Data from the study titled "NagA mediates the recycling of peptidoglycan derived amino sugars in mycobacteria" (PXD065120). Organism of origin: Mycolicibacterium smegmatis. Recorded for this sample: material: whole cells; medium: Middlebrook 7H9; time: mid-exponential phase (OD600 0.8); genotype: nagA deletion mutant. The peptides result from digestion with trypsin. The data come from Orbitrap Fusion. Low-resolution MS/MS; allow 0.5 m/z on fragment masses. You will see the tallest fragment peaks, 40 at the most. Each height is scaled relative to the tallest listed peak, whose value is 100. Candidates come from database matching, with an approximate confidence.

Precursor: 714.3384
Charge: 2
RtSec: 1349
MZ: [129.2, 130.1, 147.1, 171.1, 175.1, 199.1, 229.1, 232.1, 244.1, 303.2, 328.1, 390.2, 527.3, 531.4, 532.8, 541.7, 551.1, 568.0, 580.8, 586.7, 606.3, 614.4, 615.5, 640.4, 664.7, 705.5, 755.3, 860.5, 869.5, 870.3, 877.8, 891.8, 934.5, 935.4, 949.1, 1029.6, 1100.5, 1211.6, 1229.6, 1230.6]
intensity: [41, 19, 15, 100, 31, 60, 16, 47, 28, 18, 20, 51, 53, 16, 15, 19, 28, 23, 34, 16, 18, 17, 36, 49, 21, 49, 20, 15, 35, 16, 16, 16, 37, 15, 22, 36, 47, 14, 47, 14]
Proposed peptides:
#1 VVEAC[Carbamidomethyl]NDLHSAGR (prob. 0.99)
PTMs: carbamidomethylation on C5
Chemical formula: C57H94N20O21S
Error: -0.0 ppm
Cleavages seen: 12 of 12
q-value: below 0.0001
Taxon: Mycolicibacterium smegmatis
Ions assigned: 171.1: a2, 199.1: b2, 527.3: y5, 390.2: y4, 705.5: precursor-H2O++, 640.4: y6, 1229.6: y11, 1100.5: y10, 232.1: y2, 615.5: y11++, 1029.6: y9, 869.5: y8, 175.1: y1, 551.1: y10++, 664.7: y12++, 328.1: b3, 755.3: y7, 303.2: y3, 606.3: y11-H2O++, 531.4: a5, 870.3: y8 13C, 1211.6: y11-H2O, 1230.6: y11 13C